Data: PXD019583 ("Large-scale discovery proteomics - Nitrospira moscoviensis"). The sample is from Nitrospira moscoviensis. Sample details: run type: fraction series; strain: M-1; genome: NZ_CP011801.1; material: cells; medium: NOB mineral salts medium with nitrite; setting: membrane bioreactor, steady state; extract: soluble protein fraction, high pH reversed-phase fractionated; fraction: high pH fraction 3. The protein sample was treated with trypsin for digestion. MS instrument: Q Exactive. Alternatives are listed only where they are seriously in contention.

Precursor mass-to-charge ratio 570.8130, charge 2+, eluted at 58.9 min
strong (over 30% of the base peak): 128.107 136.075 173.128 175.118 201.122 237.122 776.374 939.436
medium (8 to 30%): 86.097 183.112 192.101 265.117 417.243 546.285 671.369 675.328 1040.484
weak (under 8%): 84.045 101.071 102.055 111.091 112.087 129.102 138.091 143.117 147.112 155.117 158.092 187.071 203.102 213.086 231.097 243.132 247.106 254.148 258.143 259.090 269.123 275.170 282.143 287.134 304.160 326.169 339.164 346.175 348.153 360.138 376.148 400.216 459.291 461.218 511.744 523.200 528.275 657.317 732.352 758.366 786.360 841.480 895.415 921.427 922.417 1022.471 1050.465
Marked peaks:
m/z 86.097: imm L/I
m/z 671.369: y6
m/z 282.143: b3-18
m/z 339.164: b4-18
m/z 187.071: b2
m/z 102.055: a1
m/z 84.045: imm E-18
m/z 459.291: y4
m/z 147.112: y1
m/z 841.480: y8
m/z 101.071: imm Q
m/z 129.102: y1-18
m/z 258.143: y2-17
m/z 275.170: y2
Top candidate: EGLGLPDLAQK, probable
Modifications: none
Chemical formula: C50H85N13O17
Error: -6.3 ppm
Neutral mass: 1139.611 Da